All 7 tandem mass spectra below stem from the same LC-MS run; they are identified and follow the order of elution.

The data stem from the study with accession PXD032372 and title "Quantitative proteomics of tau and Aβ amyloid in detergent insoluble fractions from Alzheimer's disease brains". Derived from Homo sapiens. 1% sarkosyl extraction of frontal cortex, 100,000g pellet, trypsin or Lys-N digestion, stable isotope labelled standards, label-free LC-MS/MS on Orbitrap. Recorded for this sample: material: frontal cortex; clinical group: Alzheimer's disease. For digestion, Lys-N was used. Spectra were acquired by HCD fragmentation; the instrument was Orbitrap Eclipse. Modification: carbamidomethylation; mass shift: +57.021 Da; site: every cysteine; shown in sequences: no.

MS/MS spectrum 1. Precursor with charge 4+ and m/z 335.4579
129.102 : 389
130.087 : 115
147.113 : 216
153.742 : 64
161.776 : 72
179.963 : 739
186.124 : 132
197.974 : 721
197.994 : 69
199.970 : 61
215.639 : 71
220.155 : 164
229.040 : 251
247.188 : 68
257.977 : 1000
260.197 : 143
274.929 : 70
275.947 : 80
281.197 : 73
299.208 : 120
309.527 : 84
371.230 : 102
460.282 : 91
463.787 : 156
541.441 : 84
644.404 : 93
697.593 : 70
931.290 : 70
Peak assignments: 147.113 -> y1; 260.197 -> y2; 644.404 -> y6; 463.787 -> y9²⁺; 309.527 -> y9³⁺; 186.124 -> b2; 299.208 -> b3; 129.102 -> y1-H2O; 130.087 -> y1-NH3; 371.230 -> y3-H2O; 281.197 -> b3-H2O
What it could be:
  KGLNPGKAIAEIK - secure
Elemental formula: C60H107N17O17
Theoretical neutral mass: 1337.8031 Da
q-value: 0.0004
Order not shown by the fragments: K1-G2, P5-K7, A8-E11

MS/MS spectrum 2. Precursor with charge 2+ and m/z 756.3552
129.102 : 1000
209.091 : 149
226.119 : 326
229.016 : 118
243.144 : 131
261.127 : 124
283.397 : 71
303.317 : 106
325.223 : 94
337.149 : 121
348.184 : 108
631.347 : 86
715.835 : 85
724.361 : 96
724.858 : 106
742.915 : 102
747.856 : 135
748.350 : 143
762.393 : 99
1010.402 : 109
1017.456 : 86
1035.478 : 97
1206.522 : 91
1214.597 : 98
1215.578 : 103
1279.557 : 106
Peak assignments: 348.184 -> y3; 1010.402 -> y9; 631.347 -> b5; 762.393 -> b6; 1035.478 -> b9; 1206.522 -> y11-CH4SO; 325.223 -> b3-CH4SO; 1017.456 -> b9-H2O
What it could be:
  KLM[+15.9949]IEMDGTENKS - probable
Elemental formula: C61H106N16O24S2
Theoretical neutral mass: 1510.7007 Da
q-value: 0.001
Order not shown by the fragments: K1-I4, D7-T9, N11-S13

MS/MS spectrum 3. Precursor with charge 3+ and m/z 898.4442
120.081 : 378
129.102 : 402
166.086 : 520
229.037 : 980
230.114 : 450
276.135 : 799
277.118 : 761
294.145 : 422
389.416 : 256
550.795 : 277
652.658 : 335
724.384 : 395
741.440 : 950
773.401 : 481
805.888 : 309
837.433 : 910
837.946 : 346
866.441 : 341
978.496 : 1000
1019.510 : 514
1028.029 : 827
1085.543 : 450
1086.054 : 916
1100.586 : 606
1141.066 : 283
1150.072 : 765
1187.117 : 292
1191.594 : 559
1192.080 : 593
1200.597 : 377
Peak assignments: 166.086 -> y1; 294.145 -> y2; 741.440 -> b7; 1100.586 -> b10; 550.795 -> b10²⁺; 773.401 -> b14²⁺; 837.433 -> b15²⁺; 978.496 -> b18²⁺; 1028.029 -> b19²⁺; 1085.543 -> b20²⁺; 1150.072 -> b21²⁺; 1200.597 -> b22²⁺; 276.135 -> y2-H2O; 277.118 -> y2-NH3; 1019.510 -> b19-NH3²⁺; 1141.066 -> b21-H2O²⁺; 1191.594 -> b22-H2O²⁺; 1192.080 -> b22-NH3²⁺; 230.114 -> int TQ; 120.081 -> immonium F; 1086.054 -> b20²⁺ M+1
What it could be:
  KSRVVGNPFDSKTEQGPQVDETQF - probable
Elemental formula: C116H181N33O41
Theoretical neutral mass: 2692.3093 Da
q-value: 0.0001
Order not shown by the fragments: K1-N7, P8-D10, S11-E14, G16-Q18

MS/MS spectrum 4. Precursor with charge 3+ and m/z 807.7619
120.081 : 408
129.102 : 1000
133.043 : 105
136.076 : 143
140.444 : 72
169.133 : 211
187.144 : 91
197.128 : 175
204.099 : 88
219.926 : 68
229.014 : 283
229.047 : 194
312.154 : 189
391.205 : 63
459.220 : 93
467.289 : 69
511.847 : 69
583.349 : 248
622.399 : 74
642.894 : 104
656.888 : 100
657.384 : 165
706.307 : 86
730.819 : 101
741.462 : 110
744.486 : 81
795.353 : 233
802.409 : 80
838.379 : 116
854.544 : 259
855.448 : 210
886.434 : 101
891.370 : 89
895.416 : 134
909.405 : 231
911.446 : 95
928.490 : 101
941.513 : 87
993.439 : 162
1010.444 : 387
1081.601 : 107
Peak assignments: 204.099 -> y2; 909.405 -> y8; 1010.444 -> y9; 741.462 -> b7; 854.544 -> b8; 583.349 -> b11²⁺; 656.888 -> b12²⁺; 706.307 -> y6-NH3; 622.399 -> b6-H2O; 312.154 -> int PVD; 120.081 -> immonium F
What it could be:
  KNGVKITLPVDFVTADKFDENA - probable
Elemental formula: C109H173N27O35
Theoretical neutral mass: 2420.2587 Da
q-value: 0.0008
Order not shown by the fragments: K1-T7, P9-D11, A15-E20, N21-A22

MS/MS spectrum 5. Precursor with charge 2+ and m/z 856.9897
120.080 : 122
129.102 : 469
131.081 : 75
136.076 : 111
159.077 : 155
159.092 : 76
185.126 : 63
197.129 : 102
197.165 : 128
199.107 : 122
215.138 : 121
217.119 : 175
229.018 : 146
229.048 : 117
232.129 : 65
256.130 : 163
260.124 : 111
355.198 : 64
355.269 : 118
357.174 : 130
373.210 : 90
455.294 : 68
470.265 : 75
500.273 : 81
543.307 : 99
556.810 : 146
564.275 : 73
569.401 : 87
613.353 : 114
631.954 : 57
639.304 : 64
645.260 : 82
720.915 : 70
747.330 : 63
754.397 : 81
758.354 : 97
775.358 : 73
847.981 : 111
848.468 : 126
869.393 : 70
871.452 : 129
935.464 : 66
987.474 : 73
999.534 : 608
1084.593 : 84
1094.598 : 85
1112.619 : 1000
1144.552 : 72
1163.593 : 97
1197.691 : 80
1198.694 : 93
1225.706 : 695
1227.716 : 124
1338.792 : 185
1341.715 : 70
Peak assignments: 217.119 -> y2; 1144.552 -> y11; 355.269 -> b3; 569.401 -> b5; 999.534 -> b9; 500.273 -> b9²⁺; 1112.619 -> b10; 556.810 -> b10²⁺; 1225.706 -> b11; 613.353 -> b11²⁺; 1338.792 -> b12; 199.107 -> y2-H2O; 256.130 -> y3-H2O; 357.174 -> y4-H2O; 470.265 -> y5-H2O; 1094.598 -> b10-H2O; 847.981 -> parent-H2O²⁺; 848.468 -> parent-NH3²⁺; 131.081 -> int TG-CO; 159.077 -> int TG; 197.129 -> int IT-H2O; 215.138 -> int IT; 260.124 -> int TGT; 373.210 -> int LTGT
What it could be:
  KIITLEEGDIILTGTP - probable
Elemental formula: C77H133N17O26
Theoretical neutral mass: 1711.9608 Da
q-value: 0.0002
Order not shown by the fragments: K1-I3, T4-L5, E6-D9, T13-G14, T15-P16

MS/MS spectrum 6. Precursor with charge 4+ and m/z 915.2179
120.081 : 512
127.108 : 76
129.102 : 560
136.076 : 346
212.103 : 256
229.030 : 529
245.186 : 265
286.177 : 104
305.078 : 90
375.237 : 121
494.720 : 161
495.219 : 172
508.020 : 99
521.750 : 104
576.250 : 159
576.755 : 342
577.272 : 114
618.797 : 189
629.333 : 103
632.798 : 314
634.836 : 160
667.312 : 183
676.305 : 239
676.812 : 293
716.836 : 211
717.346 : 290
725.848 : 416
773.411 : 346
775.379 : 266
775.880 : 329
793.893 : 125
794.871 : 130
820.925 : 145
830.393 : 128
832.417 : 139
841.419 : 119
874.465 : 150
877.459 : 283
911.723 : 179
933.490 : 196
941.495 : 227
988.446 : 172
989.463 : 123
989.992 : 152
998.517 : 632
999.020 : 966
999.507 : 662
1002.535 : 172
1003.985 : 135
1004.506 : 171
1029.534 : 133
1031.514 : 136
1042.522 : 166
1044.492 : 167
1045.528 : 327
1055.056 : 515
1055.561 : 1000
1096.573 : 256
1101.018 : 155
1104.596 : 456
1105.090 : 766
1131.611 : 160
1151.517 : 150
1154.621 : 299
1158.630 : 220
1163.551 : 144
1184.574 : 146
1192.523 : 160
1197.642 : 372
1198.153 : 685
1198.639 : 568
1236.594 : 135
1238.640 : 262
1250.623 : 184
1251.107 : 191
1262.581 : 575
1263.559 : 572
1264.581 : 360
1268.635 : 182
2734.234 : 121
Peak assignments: 375.237 -> y3; 773.411 -> y7; 874.465 -> y8; 1131.611 -> y10; 1268.635 -> y11; 634.836 -> y11²⁺; 820.925 -> y14²⁺; 877.459 -> y15²⁺; 941.495 -> y16²⁺; 998.517 -> y17²⁺; 1055.056 -> y18²⁺; 1104.596 -> y19²⁺; 1197.642 -> y21²⁺; 988.446 -> b8; 494.720 -> b8²⁺; 1151.517 -> b9; 576.250 -> b9²⁺; 1264.581 -> b10; 632.798 -> b10²⁺; 676.305 -> b11²⁺; 725.848 -> b12²⁺; 775.379 -> b13²⁺; 989.992 -> y17-NH3²⁺; 667.312 -> b11-H2O²⁺; 716.836 -> b12-H2O²⁺; 1236.594 -> a10; 286.177 -> int SVV; 136.076 -> immonium Y; 495.219 -> b8²⁺ M+1; 676.812 -> b11²⁺ M+1; 775.880 -> b13²⁺ M+1; 999.020 -> y17²⁺ M+1; 1055.561 -> y18²⁺ M+1; 1105.090 -> y19²⁺ M+1; 1198.153 -> y21²⁺ M+1
What it could be:
  KRMPCAEDYLSVVLNQLCVLHEKTPVSDRVT - secure
Elemental formula: C157H261N45O49S3
Theoretical neutral mass: 3656.8477 Da
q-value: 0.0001
Order not shown by the fragments: K1-D8, C18-L20, E22-K23, P25-D28, R29-T31

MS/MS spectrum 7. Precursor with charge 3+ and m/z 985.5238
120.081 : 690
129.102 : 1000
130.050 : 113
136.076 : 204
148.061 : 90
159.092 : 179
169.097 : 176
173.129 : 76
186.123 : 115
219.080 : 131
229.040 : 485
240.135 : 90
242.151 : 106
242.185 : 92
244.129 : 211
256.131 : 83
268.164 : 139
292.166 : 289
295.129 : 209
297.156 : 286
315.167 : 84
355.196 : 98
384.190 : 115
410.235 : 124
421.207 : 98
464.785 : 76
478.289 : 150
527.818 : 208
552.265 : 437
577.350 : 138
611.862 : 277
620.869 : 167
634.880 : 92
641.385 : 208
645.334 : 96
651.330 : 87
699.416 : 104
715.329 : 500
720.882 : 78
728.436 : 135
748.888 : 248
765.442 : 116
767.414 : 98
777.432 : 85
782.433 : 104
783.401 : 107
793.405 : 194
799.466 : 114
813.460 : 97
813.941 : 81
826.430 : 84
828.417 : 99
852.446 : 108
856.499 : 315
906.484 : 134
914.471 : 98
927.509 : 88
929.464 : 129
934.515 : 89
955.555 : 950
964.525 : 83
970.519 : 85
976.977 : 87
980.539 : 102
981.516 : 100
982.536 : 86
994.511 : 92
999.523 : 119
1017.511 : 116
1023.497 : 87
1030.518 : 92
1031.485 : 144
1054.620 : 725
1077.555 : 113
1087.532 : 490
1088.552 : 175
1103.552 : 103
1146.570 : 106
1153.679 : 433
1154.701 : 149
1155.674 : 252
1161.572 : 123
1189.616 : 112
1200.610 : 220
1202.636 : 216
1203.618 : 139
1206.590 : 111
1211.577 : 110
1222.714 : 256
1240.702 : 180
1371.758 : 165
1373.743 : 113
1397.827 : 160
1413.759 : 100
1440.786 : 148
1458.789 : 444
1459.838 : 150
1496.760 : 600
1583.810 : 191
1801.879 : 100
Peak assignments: 148.061 -> y1; 295.129 -> y2; 552.265 -> y4; 715.329 -> y5; 828.417 -> y6; 929.464 -> y7; 1030.518 -> y8; 1087.532 -> y9; 1200.610 -> y10; 1496.760 -> y13; 748.888 -> y13²⁺; 1583.810 -> y14; 1801.879 -> y16; 1413.759 -> y27²⁺; 242.185 -> b2; 728.436 -> b7; 799.466 -> b8; 856.499 -> b9; 955.555 -> b10; 478.289 -> b10²⁺; 1054.620 -> b11; 527.818 -> b11²⁺; 1153.679 -> b12; 577.350 -> b12²⁺; 1240.702 -> b13; 620.869 -> b13²⁺; 1371.758 -> b14; 1458.789 -> b15; 813.941 -> b17²⁺; 934.515 -> b19²⁺; 130.050 -> y1-H2O; 783.401 -> y14-H2O²⁺; 782.433 -> b8-NH3; 1222.714 -> b13-H2O; 611.862 -> b13-H2O²⁺; 1440.786 -> b15-H2O; 169.097 -> int PA; 219.080 -> int SM; 242.151 -> int LQ; 256.131 -> int SPA; 292.166 -> int YK; 297.156 -> int PAQ; 315.167 -> int SAGV; 384.190 -> int SPAQ; 421.207 -> int YKE; 120.081 -> immonium F; 136.076 -> immonium Y
What it could be:
  KISALQSAGVVVSMSPAQLGTTIYKEFE - secure
Elemental formula: C132H216N32O42S
Theoretical neutral mass: 2953.5471 Da
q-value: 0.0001
Order not shown by the fragments: S3-S7, P16-A17, K25-E26